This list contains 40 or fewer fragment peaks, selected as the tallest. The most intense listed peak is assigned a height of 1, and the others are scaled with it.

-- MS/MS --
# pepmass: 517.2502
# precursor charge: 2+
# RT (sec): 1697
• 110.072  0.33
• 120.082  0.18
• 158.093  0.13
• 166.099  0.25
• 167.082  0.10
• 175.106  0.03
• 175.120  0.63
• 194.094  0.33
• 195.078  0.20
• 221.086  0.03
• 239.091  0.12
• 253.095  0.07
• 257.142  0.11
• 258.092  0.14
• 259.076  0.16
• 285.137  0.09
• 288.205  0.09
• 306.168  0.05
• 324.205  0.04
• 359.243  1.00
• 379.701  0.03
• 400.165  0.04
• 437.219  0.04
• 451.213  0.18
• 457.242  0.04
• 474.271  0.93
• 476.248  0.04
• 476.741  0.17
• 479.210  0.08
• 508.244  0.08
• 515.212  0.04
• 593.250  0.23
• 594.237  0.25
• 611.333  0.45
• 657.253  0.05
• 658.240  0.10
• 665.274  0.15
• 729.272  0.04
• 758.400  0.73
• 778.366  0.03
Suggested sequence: QM(+15.99)FHDALR 99%
Mods: oxidation on M2
Elemental formula: C44H68N14O13S
Mass error: +4.6 ppm
Share of listed intensity explained: 71%
Protein match: Interferon regulatory factor 2-binding protein 1 (IRF2BP1, Q8IU81)
Position in protein: 295-302
Fragment assignments: y1 175.120, y2 288.205, y3 359.243, y4 474.271, y5 611.333, y5^2+ 306.168, y6 758.400, y6^2+ 379.701, y1-NH3 158.093, y4-NH3 457.242, b2-H2O 258.092, b2-NH3 259.076, b5-H2O 657.253, b5-NH3 658.240, b6-NH3 729.272, p-H2O^2+ 508.244, HD internal 253.095, FH-CO internal 257.142, FH internal 285.137, FHD internal 400.165, HDAL internal 437.219, Imm-H 110.072, Imm-F 120.082

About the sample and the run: The sample was sourced from Homo sapiens. Proteolysis: trypsin. The fragmentation method was HCD.